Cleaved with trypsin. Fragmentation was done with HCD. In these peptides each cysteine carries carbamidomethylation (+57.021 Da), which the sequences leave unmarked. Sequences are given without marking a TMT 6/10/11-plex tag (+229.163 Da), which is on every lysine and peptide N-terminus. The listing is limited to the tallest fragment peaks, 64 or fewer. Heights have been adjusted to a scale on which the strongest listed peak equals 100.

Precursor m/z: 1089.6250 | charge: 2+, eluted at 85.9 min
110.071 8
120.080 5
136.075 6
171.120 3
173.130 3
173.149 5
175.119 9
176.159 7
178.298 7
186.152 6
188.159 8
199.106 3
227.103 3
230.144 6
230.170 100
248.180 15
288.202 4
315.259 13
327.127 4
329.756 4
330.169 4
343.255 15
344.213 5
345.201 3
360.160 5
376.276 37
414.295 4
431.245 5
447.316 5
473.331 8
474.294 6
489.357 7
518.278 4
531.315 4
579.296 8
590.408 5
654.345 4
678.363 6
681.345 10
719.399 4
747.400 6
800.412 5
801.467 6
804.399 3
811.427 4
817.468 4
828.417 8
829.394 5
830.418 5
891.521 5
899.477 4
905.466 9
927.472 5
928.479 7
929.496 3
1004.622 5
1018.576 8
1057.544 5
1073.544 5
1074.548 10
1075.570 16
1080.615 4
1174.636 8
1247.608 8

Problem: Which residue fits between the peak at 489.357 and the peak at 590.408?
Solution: A gap of 101.051 fits threonine (T), residue mass 101.048.

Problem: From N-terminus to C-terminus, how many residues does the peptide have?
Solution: 17 residues in total.

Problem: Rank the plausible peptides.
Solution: IMGSEGTLGVITEATIK
How sure: secure, 99%

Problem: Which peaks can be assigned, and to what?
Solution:
230.17,whole tag
376.28,y1+
1075.57,b9+
343.26,b1+
315.26,a1+
905.47,b7+
1174.64,b10+
489.36,y2+
474.29,b2+
747.40,b5+
590.41,y3+
1004.62,y7+
891.52,y6+
1057.54,b9-H2O+
1080.62,precursor-H2O++
719.40,a5+
531.32,b3+
804.40,b6+